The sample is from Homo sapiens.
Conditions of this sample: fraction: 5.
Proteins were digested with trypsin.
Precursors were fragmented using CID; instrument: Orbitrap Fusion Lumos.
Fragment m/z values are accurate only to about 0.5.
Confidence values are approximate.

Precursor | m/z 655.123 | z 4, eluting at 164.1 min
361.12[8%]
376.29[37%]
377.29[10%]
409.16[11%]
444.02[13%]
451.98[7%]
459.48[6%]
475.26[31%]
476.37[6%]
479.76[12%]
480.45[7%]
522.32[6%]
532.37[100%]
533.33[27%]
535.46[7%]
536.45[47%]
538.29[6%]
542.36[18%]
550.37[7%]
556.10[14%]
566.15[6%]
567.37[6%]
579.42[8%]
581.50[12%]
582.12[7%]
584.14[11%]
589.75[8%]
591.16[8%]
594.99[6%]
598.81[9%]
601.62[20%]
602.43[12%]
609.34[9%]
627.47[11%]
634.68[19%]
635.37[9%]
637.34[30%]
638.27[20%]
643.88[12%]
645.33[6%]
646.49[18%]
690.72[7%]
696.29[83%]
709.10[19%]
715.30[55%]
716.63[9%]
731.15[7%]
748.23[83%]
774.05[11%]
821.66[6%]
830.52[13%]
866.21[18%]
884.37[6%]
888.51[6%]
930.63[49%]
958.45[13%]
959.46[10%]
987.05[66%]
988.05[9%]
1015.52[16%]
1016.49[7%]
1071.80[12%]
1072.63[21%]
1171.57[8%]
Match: [TMT6plex]-ILLC[Carbamidomethyl]TGAIMEEQAAELLGVK[TMT6plex]
Est. probability: 99%
Elemental formula: C110[13C]8H203N25[15N]2O34S2
Calculated monoisotopic mass: 2616.4636 Da
Intensity explained: 42%
Cleavages seen: 8 of 19
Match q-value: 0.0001
Source protein: EEF1A lysine methyltransferase 1 (EEF1AKMT1, Q8WVE0)
Position in protein: 165-184
Precursor neutral mass: 2616.463 Da
Stretches of unproven order: I1-I8, M9-E10, Q12-E15
Annotation:
376.29 → y1
377.29 → y1 iso1
475.26 → y2
476.37 → y2 iso1
479.76 → y7 2+ or b7 2+
532.37 → y3
533.33 → y3 iso1
536.45 → b8 2+
579.42 → y9 2+
627.47 → y4-H2O
643.88 → y10 2+
645.33 → y4
731.15 → b11 2+
774.05 → y12 2+
866.21 → y14 2+ or b14 2+
930.63 → b15 2+
958.45 → b7 or y7
987.05 → b16 2+
1071.80 → b8 or b18 2+